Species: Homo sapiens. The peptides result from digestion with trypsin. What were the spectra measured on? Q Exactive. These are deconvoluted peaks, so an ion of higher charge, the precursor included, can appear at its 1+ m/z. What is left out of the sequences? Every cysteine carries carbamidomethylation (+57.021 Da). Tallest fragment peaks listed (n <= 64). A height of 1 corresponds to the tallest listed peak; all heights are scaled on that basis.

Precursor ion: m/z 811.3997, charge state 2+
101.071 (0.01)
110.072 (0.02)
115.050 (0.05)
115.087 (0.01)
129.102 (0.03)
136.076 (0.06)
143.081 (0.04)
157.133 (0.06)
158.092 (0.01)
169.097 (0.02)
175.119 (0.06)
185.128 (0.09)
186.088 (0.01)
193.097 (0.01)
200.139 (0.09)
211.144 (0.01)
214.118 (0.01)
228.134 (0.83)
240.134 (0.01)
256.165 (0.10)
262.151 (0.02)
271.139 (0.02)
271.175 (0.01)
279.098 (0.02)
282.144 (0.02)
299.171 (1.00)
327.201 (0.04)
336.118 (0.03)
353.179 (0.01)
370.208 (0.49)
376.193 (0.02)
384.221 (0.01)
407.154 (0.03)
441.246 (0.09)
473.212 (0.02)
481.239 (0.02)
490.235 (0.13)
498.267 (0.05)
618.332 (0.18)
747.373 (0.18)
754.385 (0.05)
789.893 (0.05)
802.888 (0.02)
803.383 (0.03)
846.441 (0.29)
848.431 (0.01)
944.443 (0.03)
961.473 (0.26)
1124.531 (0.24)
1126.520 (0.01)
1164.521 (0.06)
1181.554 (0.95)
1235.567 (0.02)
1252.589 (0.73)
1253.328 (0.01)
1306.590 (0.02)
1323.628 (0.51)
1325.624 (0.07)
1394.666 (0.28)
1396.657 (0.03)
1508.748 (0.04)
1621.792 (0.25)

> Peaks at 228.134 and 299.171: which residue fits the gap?
Between the peaks lies a gap of 71.037, matching alanine (A), for which the residue mass is 71.037.

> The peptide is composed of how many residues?
It has 15 residues.

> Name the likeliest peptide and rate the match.
[Carbamyl]-ALAAAGYDVEKNNSR (prob. 90%)

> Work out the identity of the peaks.
b1+ at 115.050, internal AA-CO at 115.087, imm Y at 136.076, internal AA at 143.081, internal LA-CO at 157.133, y1-NH3+ at 158.092, y1+ at 175.119, internal LA at 185.128, a2+ at 200.139, internal AAA at 214.118, b2+ at 228.134, internal LAA at 256.165, y2+ at 262.151, internal AAAG at 271.139, a3+ at 271.175, internal YD at 279.098, b3+ at 299.171, internal LAAA at 327.201, internal GYD at 336.118, b4+ at 370.208, y3+ at 376.193, internal AGYD at 407.154, b5+ at 441.246, y4-NH3+ at 473.212, y8++ at 481.239, y4+ at 490.235, b6+ at 498.267, y5+ at 618.332, y6+ at 747.373, y14++ at 754.385, precursor-NH3++ at 802.888, precursor-NH3++ 13C at 803.383, y7+ at 846.441, y8-NH3+ at 944.443, y8+ at 961.473, y9+ at 1124.531, y10-NH3+ at 1164.521, y10+ at 1181.554, y11-NH3+ at 1235.567, y11+ at 1252.589, y12-NH3+ at 1306.590, y12+ at 1323.628, y13+ at 1394.666, precursor+ at 1621.792

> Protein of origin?
Histone H1.4 (H1-4, P10412), residues 65 to 79 (shared; other genes: 4).

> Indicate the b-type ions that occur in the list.
b1, b2, b3, b4, b5 and b6.

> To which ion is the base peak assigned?
You are looking at b3+ at m/z 299.171, which corresponds to the first 3 residues (ALA), charge 1+.

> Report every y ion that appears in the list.
y1, y2, y3, y4, y5, y6, y7, y8, y9, y10, y11, y12, y13 and y14.